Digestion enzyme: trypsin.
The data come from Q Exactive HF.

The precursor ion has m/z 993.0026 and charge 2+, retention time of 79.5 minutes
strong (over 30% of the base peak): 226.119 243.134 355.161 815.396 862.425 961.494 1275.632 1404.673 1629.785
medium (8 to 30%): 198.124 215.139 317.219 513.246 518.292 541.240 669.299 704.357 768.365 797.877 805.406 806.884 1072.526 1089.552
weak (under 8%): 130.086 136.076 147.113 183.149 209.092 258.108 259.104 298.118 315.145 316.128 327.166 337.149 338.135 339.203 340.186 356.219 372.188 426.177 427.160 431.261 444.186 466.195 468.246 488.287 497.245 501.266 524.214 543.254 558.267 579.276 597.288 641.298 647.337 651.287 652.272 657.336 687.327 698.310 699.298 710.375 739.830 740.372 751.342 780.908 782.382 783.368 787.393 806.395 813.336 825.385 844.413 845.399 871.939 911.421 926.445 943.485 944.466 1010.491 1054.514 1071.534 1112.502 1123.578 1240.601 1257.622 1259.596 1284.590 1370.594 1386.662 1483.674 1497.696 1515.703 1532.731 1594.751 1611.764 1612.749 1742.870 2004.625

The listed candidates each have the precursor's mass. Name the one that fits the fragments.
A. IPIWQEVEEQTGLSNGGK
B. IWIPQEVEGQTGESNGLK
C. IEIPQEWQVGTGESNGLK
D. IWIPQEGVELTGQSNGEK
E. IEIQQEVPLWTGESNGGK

Answer: C
The counts of b and y ions that match are 1 for A, 7 for B, 21 for C, 1 for D and 8 for E.

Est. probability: 99%
Marked peaks: 130.086: y1-NH3, 147.113: y1, 198.124: int. PQ-CO, 215.139: a2, 226.119: int. PQ, 243.134: b2, 258.108: int. QE, 259.104: int. SNG, 298.118: int. EW-H2O, 315.145: int. WQ, 316.128: int. EW, 317.219: y3, 337.149: int. PQE-H2O, 339.203: int. IPQ, 340.186: int. EIP, 355.161: int. PQE, 356.219: b3, 372.188: int. SNGL, 426.177: int. QEW-H2O, 431.261: y4, 444.186: int. QEW, 468.246: int. EIPQ, 501.266: y5-NH3, 518.292: y5, 541.240: int. PQEW, 543.254: int. EWQV, 647.337: y6, 669.299: int. PQEWQ, 687.327: y7-NH3, 704.357: y7, 710.375: b6, 768.365: int. PQEWQV, 787.393: y8-H2O, 805.406: y8, 806.395: y15-H2O^2, 806.884: y15-NH3^2, 815.396: y15^2, 844.413: y9-H2O, 845.399: y9-NH3, 862.425: y9, 871.939: y16^2, 943.485: y10-H2O, 944.466: y10-NH3, 961.494: y10, 1071.534: y11-H2O, 1072.526: y11-NH3, 1089.552: y11, 1123.578: b9, 1257.622: y12-H2O, 1275.632: y12, 1386.662: y13-H2O, 1404.673: y13, 1515.703: y14-NH3, 1532.731: y14, 1611.764: y15-H2O, 1612.749: y15-NH3, 1629.785: y15, 1742.870: y16